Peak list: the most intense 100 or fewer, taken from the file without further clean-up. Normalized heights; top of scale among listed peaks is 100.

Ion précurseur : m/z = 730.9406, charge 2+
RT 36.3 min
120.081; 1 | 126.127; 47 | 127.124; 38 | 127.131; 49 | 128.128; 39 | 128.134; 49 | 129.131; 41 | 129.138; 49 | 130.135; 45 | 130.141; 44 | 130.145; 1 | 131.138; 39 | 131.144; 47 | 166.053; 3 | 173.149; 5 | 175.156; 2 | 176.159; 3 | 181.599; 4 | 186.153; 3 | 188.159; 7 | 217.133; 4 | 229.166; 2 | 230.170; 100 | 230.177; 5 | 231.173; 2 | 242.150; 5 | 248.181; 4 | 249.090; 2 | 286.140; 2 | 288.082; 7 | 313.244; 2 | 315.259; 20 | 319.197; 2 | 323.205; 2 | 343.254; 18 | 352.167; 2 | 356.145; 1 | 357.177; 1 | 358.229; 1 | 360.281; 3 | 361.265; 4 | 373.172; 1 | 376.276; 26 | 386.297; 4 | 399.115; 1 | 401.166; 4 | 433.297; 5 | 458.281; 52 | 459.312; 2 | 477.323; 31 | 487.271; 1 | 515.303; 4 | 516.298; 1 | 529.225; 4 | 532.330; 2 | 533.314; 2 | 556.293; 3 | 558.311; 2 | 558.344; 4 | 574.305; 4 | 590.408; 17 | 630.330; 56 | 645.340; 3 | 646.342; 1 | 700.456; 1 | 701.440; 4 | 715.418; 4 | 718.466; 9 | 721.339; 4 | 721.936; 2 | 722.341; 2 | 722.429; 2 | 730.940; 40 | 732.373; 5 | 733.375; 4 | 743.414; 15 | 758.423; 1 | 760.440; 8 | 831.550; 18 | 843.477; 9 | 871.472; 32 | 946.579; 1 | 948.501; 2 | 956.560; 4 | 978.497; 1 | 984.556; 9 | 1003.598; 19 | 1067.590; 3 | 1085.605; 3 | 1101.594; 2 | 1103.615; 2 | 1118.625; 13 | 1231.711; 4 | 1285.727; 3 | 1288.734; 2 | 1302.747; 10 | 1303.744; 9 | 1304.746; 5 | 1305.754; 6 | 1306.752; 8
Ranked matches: {"[TMT6plex]-IVGDEQLTK[TMT6plex]": "95%"}
Elemental formula: C59[13C]8H115N13[15N]2O20; Error: +1.0 ppm; Bond coverage: 5 of 8; Taxon: Rattus norvegicus; Observed mass: 1459.867 Da; Residues the ladder does not order: V2-E5
Annotated peaks: 376.276 y1 | 477.323 y2 | 590.408 y3 | 718.466 y4 | 1118.625 y8 | 343.254 b1 | 743.414 b5 | 871.472 b6 | 984.556 b7 | 1085.605 b8 | 459.312 y2-H2O | 700.456 y4-H2O | 701.440 y4-NH3 | 1101.594 y8-NH3 | 1067.590 b8-H2O | 315.259 a1 | 715.418 a5 | 843.477 a6 | 956.560 a7 | 721.936 parent-H2O++ | 722.429 parent-NH3++ | 730.940 parent++ | 401.166 internal-VGDE | 230.170 cleaved tag | 126.127 reporter | 127.124 reporter | 127.131 reporter | 128.128 reporter | 128.134 reporter | 129.131 reporter | 129.138 reporter | 130.135 reporter | 130.141 reporter | 130.145 reporter | 131.138 reporter | 131.144 reporter | 231.173 cleaved tag isotope

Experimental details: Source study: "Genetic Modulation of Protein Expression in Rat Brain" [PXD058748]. Sample species: Rattus norvegicus. Protein digestion was performed with trypsin. Setup: Orbitrap Fusion, HCD.